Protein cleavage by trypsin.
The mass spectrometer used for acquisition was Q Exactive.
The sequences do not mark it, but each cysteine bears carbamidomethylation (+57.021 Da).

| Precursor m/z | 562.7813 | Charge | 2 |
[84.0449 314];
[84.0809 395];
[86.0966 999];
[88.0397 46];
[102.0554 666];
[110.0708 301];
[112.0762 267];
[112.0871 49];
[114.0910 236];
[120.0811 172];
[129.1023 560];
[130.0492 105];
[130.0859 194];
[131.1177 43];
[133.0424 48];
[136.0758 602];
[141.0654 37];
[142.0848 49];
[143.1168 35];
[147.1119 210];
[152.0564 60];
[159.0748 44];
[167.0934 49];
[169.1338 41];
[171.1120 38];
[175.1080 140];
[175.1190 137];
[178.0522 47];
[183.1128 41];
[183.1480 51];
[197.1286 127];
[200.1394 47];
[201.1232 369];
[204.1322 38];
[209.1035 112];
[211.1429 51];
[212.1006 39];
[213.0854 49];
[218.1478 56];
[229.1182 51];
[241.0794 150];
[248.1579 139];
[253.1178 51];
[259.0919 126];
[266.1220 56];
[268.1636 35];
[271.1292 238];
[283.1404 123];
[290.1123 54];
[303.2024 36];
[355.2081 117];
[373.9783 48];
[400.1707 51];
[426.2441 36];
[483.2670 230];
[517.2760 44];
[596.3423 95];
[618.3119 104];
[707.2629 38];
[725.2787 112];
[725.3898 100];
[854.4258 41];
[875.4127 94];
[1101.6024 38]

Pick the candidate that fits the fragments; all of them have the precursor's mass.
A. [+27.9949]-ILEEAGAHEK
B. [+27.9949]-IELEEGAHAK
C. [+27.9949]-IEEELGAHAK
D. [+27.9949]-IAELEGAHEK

Answer: C
The matched b and y ions number 2 for A, 8 for B, 11 for C and 2 for D.

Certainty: probable
What each peak is:
84.0449,Imm-E-H2O
84.0809,Imm-K-NH3
86.0966,Imm-L/I
102.0554,Imm-E
110.0708,Imm-H
114.0910,a1
129.1023,y1-H2O
130.0859,y1-NH3
142.0848,b1
147.1119,y1
200.1394,y2-H2O
201.1232,y2-NH3
218.1478,y2
253.1178,b2-H2O
266.1220,internal GAH
271.1292,b2
355.2081,y3
400.1707,b3
426.2441,y4
483.2670,y5
596.3423,y6
725.3898,y7
854.4258,y8